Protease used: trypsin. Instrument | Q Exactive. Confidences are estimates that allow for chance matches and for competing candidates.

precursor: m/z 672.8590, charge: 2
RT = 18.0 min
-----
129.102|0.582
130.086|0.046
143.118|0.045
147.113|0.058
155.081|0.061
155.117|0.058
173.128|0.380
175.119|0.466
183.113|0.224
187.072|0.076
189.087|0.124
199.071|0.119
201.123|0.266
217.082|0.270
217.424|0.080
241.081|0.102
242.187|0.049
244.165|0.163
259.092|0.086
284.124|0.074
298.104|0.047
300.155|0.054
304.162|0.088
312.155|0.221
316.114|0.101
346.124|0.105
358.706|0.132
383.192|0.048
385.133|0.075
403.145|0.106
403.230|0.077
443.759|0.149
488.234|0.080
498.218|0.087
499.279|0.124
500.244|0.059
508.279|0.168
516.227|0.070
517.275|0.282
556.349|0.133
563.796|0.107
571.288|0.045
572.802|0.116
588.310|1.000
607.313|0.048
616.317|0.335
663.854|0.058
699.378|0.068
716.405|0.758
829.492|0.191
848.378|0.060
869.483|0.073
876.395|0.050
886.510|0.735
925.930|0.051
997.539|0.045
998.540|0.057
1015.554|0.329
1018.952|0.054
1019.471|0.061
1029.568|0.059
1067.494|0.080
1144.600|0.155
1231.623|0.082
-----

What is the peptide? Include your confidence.
LSEEGLKANVER (confident, 99%)

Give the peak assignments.
a2 (173.128), y1 (175.119), b2-H2O (183.113), int(EG) (187.072), int(SE-CO) (189.087), int(SE-H2O) (199.071), b2 (201.123), int(SE) (217.082), int(EE-H2O) (241.081), int(LK) (242.187), int(EE) (259.092), int(EEG-H2O) (298.104), int(EGL) (300.155), y2 (304.162), b3-H2O (312.155), int(EEG) (316.114), int(SEE) (346.124), y6 2+ (358.706), int(SEEG) (403.145), y3 (403.230), y8 2+ (443.759), a5 (488.234), b5-H2O (498.218), y9-H2O 2+ (499.279), y4-NH3 (500.244), y9 2+ (508.279), b5 (516.227), y4 (517.275), y10-H2O 2+ (563.796), y5-NH3 (571.288), y10 2+ (572.802), y5 (588.310), y11-H2O 2+ (607.313), y11 2+ (616.317), precursor-H2O 2+ (663.854), y6-NH3 (699.378), y6 (716.405), y7 (829.492), y8-NH3 (869.483), y8 (886.510), y9-H2O (997.539), y9 (1015.554), y10 (1144.600), y11 (1231.623)

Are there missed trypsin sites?
The missed-cleavage count is 1, with no cut after K7.

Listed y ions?
y1, y2, y3, y4, y5, y6, y7, y8, y9, y10 and y11.